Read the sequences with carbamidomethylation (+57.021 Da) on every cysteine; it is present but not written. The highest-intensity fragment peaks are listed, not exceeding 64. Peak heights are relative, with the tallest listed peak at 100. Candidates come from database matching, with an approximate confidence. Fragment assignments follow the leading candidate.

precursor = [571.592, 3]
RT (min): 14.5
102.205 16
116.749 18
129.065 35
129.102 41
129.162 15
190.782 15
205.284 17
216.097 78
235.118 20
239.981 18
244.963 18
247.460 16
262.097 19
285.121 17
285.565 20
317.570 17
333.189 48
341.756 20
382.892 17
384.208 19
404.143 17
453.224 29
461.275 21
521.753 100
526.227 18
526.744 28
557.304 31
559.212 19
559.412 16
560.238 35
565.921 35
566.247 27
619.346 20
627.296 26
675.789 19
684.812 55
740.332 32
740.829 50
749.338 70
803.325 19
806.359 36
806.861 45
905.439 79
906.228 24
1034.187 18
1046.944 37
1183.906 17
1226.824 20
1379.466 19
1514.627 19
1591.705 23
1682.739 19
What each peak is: y3 333.19, y4 461.28, y6 619.35, y9 905.44, y9(2+) 453.22, y10(2+) 521.75, y12(2+) 627.30, y13(2+) 684.81, y14(2+) 749.34, y15(2+) 806.36, b2 216.10, y14-18(2+) 740.33, y14-17(2+) 740.83, precursor-17(3+) 565.92, internal PH 235.12, y15(2+) 13C 806.86
Assignment: TNEDNPHGNDSAKASR
Estimated confidence: confident
Also possible: none in contention
Modifications: none
Molecular formula: C66H105N25O29
Calculated mass: 1711.7510 Da
Explained intensity: 49%
Bonds covered: 9 of 15
Organism: Homo sapiens
Observed mass: 1711.754 Da

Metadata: The sample was obtained from Homo sapiens. Note that fragmentation was by HCD.